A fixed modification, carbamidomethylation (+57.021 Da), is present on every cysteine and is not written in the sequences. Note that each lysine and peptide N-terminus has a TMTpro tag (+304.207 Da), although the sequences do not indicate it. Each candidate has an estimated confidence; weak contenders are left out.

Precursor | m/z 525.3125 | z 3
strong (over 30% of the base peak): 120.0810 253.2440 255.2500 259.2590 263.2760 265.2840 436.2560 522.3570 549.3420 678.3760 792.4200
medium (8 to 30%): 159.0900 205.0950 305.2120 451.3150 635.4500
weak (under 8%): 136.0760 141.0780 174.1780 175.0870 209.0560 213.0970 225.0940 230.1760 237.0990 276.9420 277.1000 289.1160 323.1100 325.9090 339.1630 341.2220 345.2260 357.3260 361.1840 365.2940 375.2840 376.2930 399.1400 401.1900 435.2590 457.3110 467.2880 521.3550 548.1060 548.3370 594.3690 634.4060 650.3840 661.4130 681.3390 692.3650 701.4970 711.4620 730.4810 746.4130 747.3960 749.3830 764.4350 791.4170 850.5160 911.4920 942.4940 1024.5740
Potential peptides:
  MLENFLAK (99%)
Modified residues: only the fixed ones
Molecular formula: C60[13C]14H122N12[15N]4O18S
Monoisotopic mass: 1572.9195 Da
Error: -2.4 ppm
Share of listed intensity explained: 37%
Backbone bonds with an ion: 7 of 7
Neutral mass: 1572.916 Da
Order not fixed by the main ion series: none
Peak identities:
| m/z | ion |
|---|---|
| 120.0810 | F immonium |
| 305.2120 | whole tag |
| 436.2560 | b1+ |
| 451.3150 | y1+ |
| 522.3570 | y2+ |
| 549.3420 | b2+ |
| 635.4500 | y3+ |
| 650.3840 | a3+ |
| 678.3760 | b3+ |
| 764.4350 | a4+ |
| 792.4200 | b4+ |

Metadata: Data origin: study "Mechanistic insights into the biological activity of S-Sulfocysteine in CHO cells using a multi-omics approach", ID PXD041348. Organism(s): Cricetulus griseus. The sample: run type: fraction series; strain: CHO-K1 GS; material: cells; extract: tryptic peptides, high pH reversed-phase fraction; fraction: fraction 4. Enzyme used for proteolysis: trypsin. The mass spectrometer was timsTOF Pro.